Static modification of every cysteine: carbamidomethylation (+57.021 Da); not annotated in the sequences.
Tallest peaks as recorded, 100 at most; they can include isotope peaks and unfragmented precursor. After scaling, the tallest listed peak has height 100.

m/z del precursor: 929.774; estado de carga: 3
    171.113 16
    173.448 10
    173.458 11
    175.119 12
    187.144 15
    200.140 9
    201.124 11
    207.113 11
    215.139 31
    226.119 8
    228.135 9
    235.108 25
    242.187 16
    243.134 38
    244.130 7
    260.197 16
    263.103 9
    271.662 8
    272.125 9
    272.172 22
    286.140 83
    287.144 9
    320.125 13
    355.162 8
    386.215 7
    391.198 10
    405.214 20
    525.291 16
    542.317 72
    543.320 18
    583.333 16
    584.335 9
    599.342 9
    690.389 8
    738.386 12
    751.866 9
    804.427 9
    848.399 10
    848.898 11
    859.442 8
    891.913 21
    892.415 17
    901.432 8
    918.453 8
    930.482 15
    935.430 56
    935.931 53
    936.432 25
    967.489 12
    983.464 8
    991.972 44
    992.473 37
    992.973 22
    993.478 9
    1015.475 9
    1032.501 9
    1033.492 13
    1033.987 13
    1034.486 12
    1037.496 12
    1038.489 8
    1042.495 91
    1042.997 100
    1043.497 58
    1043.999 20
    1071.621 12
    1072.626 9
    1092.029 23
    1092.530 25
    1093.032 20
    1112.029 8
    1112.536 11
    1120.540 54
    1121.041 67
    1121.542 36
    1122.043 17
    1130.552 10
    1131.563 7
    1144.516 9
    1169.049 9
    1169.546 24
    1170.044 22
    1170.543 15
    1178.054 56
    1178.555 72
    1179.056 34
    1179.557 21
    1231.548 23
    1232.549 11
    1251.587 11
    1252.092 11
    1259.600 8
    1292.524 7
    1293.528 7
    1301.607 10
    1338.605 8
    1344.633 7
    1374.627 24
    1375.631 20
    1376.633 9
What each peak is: 175.119: y1, 272.172: y2, 542.317: y4, 271.662: y4^2, 1032.501: y8, 848.399: y14^2, 891.913: y15^2, 935.430: y16^2, 991.972: y17^2, 1042.495: y18^2, 1092.029: y19^2, 1120.540: y20^2, 1178.054: y21^2, 1251.587: y22^2, 171.113: b2, 286.140: b3, 918.453: b9, 525.291: y4-NH3, 1015.475: y8-NH3, 1144.516: y9-NH3, 1231.548: y10-NH3, 1344.633: y11-NH3, 983.464: y17-NH3^2, 1033.492: y18-H2O^2, 1112.029: y20-NH3^2, 1169.049: y21-H2O^2, 1169.546: y21-NH3^2, 901.432: b9-NH3, 187.144: TL-CO internal, 200.140: NI-CO internal, 201.124: VT internal, 215.139: TL internal, 228.135: NI internal, 235.108: DF-CO internal, 263.103: DF internal, 272.125: N(deam)GV internal, 320.125: GDF internal, 391.198: YNI internal, 287.144: b3 iso1, 543.320: y4 iso1, 848.898: y14^2 iso1, 892.415: y15^2 iso1, 935.931: y16^2 iso1, 936.432: y16^2 iso2, 992.473: y17^2 iso1, 992.973: y17^2 iso2, 993.478: y17^2 iso3, 1033.987: y18-H2O^2 iso1, 1034.486: y18-H2O^2 iso2, 1042.997: y18^2 iso1, 1043.497: y18^2 iso2, 1043.999: y18^2 iso3, 1092.530: y19^2 iso1, 1093.032: y19^2 iso2, 1112.536: y20-NH3^2 iso1, 1121.041: y20^2 iso1, 1121.542: y20^2 iso2, 1122.043: y20^2 iso3, 1170.044: y21-NH3^2 iso1, 1170.543: y21-NH3^2 iso2, 1178.555: y21^2 iso1, 1179.056: y21^2 iso2, 1179.557: y21^2 iso3, 1232.549: y10-NH3 iso1, 1252.092: y22^2 iso1
Top candidate: LGDFN(deam)GVTLSSGYNISENNFDNRPR
Estimated confidence: very high, 98%
Modifications: deamidation on N5; Intensity explained: 80%; Bonds covered: 14 of 24; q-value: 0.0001; Protein match: TolC family protein (HMPREF0397_1344, D5RDQ9); Protein's organism: Fusobacterium nucleatum; Residues whose order the peaks leave open: L1-G2, G12-E17, N18-D21, N22-R23

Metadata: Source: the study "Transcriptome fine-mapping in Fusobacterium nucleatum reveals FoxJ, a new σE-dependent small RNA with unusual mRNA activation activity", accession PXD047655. The sample was taken from Fusobacterium nucleatum subsp. nucleatum ATCC 23726. Experimental condition: strain: ATCC 23726; material: cells; genome: NZ_CP028109.1. Proteins were digested with trypsin. Acquired on Orbitrap Fusion with HCD.